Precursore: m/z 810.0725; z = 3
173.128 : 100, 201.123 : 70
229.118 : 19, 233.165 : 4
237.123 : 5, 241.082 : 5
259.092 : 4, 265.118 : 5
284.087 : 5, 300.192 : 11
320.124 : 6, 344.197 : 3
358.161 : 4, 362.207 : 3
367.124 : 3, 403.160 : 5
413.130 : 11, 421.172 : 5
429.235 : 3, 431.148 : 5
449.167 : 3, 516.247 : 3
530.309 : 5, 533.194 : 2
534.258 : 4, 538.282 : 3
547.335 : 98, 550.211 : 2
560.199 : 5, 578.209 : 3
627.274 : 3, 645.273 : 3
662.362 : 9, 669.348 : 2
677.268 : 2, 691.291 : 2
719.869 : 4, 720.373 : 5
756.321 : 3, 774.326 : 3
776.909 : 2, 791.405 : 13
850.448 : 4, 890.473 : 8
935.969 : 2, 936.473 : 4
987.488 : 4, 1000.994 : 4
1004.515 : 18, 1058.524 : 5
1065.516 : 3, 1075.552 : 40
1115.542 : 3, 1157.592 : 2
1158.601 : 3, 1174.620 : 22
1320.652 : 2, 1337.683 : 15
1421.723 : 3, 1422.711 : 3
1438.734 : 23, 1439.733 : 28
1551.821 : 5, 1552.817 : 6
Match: SIVEEGDFITYVANVEDPFKR
Probability correct: 99%
Close rivals: n/a
Monoisotopic mass: 2427.1958 Da
Precursor error: -0.1 ppm
Share of listed intensity explained: 85%
Observed mass: 2427.196 Da
Order not shown by the fragments: S1-I2, G6-F8, P18-R21
What each peak is: 173.128 a2, 201.123 b2, 229.118 int VE, 237.123 int TY-CO, 241.082 int EE-H2O, 259.092 int EE, 265.118 int TY, 300.192 b3, 320.124 int GDF, 344.197 int FIT-H2O, 358.161 int VEE, 362.207 int FIT, 429.235 b4, 449.167 int EGDF, 530.309 y4-NH3, 538.282 y9²⁺, 547.335 y4, 662.362 y5, 669.348 y11²⁺, 719.869 y12²⁺, 720.373 y12²⁺ 13C, 791.405 y6, 890.473 y7, 935.969 y16²⁺, 936.473 y16²⁺ 13C, 987.488 y8-NH3, 1004.515 y8, 1058.524 y9-NH3, 1075.552 y9, 1157.592 y10-NH3, 1158.601 y10-NH3 13C, 1174.620 y10, 1320.652 y11-NH3, 1337.683 y11, 1438.734 y12, 1439.733 y12 13C, 1551.821 y13, 1552.817 y13 13C

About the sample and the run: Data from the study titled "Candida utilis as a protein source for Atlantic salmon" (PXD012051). The sample material stems from Salmo salar. Experimental condition: material: blood plasma. Peptides were generated by digestion with trypsin. Data were collected on Q Exactive.